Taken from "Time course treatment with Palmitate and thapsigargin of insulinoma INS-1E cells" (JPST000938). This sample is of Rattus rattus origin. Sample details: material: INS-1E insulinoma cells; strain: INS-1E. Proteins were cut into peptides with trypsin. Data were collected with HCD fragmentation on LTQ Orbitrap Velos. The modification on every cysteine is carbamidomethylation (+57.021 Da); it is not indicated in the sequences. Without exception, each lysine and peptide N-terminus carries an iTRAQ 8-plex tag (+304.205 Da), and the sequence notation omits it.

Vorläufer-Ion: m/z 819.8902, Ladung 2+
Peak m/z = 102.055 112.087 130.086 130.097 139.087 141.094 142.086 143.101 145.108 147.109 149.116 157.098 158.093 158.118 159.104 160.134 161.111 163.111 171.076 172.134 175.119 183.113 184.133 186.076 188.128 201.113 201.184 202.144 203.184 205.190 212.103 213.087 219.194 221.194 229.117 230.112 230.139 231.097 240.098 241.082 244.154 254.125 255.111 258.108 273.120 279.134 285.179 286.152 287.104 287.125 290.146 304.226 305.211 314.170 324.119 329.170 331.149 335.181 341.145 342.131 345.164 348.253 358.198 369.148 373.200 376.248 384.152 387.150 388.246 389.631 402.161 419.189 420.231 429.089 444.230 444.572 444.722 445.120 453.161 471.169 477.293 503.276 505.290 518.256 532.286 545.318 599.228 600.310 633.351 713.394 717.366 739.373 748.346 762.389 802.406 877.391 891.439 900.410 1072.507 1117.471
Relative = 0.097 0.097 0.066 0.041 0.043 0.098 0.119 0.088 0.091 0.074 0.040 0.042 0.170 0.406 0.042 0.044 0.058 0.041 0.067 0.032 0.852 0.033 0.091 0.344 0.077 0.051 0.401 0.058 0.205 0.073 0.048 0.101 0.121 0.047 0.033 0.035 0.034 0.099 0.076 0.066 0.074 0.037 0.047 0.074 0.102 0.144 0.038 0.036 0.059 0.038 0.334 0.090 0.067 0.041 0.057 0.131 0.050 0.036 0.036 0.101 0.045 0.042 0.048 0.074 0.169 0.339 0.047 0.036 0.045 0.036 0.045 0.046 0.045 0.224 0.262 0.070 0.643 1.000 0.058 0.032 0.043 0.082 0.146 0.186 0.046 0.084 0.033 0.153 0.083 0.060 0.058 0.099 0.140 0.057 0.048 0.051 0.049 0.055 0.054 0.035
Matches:
  AEQEETEVEDR (99%)
Modifications: only the fixed ones; Error: -1.8 ppm; Explained intensity: 27%; Backbone bonds with an ion: 9 of 10; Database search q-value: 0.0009; Residues the ladder does not order: T6-E7
Explained peaks: y1 +R 175.119; y2 +D 290.146; y3 +E 419.189; y4 +V 518.256; y6 +TE 748.346; y7 +E 877.391; b1 +A 376.248; b2 +E 505.290; b3 +Q 633.351; b4 +E 762.389; b5 +E 891.439; y1-NH3 158.093; y2-NH3 273.120; y3-NH3 402.161; y9-NH3 1117.471; a1 348.253; a2 477.293; internal EQE 387.150; immonium E 102.055; immonium R-NH3 112.087; tag ion 305.211